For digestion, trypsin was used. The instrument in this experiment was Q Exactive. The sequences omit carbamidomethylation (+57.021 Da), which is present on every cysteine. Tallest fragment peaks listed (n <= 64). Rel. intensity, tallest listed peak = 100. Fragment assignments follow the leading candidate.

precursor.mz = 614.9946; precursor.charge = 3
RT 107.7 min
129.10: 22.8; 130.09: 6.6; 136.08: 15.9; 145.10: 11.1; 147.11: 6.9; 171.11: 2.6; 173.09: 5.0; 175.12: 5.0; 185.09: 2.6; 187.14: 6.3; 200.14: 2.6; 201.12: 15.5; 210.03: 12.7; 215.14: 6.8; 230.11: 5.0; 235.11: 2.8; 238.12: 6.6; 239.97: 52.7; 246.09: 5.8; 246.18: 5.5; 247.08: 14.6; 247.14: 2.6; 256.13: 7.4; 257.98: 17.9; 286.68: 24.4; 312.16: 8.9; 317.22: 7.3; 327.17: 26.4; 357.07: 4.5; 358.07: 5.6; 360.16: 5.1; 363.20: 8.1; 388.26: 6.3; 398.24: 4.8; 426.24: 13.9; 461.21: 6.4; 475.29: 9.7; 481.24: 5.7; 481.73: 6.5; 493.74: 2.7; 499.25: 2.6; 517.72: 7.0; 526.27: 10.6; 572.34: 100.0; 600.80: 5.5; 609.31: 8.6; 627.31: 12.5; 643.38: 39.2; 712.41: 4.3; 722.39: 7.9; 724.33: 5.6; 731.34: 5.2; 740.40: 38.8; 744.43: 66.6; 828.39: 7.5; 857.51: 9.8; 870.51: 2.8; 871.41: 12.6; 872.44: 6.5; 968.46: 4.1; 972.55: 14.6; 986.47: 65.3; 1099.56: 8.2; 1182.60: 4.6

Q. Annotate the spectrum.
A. 147.11 [y1 +K], 246.18 [y2 +V], 317.22 [y3 +A], 388.26 [y4 +A], 475.29 [y5 +S], 572.34 [y6 +P], 286.68 [y6^2], 643.38 [y7 +A], 744.43 [y8 +T], 857.51 [y9 +I], 972.55 [y10 +D], 200.14 [b2 +KA], 363.20 [b3 +Y], 526.27 [b4 +Y], 627.31 [b5 +T], 740.40 [b6 +L], 986.47 [b8 +MD], 493.74 [b8^2], 1099.56 [b9 +I], 600.80 [b10^2 +T], 129.10 [y1-18], 130.09 [y1-17], 609.31 [b5-18], 722.39 [b6-18], 968.46 [b8-18], 1182.60 [b10-18], 712.41 [a6], 145.10 [internal TA-28], 171.11 [internal AV], 173.09 [internal TA], 185.09 [internal PS], 187.14 [internal TL-28], 215.14 [internal TL], 230.11 [internal SAA], 235.11 [internal AY], 238.12 [internal APS-18], 247.08 [internal MD], 256.13 [internal APS], 327.17 [internal APSA], 360.16 [internal LMD], 426.24 [internal PSAAV], 136.08 [imm Y]

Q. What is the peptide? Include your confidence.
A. KAYYTLMDITAPSAAVK
Chance of being right: 0.99